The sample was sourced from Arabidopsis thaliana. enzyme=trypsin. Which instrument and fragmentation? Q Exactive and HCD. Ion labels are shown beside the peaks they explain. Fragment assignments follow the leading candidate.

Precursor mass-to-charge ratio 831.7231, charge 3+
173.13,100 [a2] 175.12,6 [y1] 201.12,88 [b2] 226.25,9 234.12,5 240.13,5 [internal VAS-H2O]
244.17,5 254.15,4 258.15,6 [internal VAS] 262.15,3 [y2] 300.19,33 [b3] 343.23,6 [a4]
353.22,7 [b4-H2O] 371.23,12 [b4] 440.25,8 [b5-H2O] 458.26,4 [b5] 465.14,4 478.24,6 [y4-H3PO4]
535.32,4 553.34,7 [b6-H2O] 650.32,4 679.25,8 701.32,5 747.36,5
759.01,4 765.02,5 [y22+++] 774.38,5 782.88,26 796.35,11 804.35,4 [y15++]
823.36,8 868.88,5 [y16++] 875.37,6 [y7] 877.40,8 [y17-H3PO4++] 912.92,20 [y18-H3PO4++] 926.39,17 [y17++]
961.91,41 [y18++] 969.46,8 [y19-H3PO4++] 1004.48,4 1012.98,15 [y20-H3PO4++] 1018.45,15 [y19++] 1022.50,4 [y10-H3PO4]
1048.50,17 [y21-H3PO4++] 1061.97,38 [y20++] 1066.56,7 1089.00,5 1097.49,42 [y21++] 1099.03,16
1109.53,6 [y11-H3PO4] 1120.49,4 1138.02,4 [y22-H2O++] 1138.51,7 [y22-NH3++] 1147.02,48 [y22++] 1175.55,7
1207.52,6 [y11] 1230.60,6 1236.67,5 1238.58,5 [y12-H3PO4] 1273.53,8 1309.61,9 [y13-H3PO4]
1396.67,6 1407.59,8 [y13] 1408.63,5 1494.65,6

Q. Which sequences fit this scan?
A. TVVASIADETVAESSGTGNKS[Phospho]FSR (confidence 90%) / TVVASIADETVAESSGTGNKSFS[Phospho]R (confidence 10%)
The fragments leave the site open.